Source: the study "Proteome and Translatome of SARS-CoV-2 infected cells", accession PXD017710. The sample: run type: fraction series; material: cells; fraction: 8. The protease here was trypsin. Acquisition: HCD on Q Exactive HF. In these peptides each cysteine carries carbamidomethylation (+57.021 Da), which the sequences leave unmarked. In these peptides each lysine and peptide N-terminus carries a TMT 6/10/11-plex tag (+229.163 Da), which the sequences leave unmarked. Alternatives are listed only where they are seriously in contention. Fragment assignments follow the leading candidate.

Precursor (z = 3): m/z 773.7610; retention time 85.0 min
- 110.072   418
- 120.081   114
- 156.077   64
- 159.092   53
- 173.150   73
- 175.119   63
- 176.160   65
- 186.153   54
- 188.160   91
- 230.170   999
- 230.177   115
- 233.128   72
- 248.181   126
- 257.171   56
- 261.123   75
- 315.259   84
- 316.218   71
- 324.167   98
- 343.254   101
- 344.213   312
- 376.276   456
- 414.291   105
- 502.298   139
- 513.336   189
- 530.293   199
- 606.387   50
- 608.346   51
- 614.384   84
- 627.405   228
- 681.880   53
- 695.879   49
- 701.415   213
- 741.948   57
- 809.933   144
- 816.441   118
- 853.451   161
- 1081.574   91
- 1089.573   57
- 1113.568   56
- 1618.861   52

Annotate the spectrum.
immonium H = 110.072, immonium F = 120.081, immonium W = 159.092, cleaved tag = 230.170, internal-PY-CO = 233.128, y2²⁺ = 257.171, internal-PY = 261.123, a1 = 316.218, b1 = 344.213, y1 = 376.276, a2 = 502.298, y2 = 513.336, b2 = 530.293, y3 = 614.384, b9²⁺ = 695.879, y4 = 701.415, b11²⁺ = 809.933, y5 = 816.441, b12²⁺ = 853.451, b7-NH3 = 1113.568, b11 = 1618.861

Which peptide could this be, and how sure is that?
  NWPSRPYLFLDSTHK, 99%

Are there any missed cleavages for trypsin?
No.

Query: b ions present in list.
b1, b2, b9, b11 and b12.

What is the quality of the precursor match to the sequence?
Calculated m/z: 773.7599; error: +1.5 ppm.

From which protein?
Unconventional myosin-Ib (MYO1B, O43795), residues 898 to 912.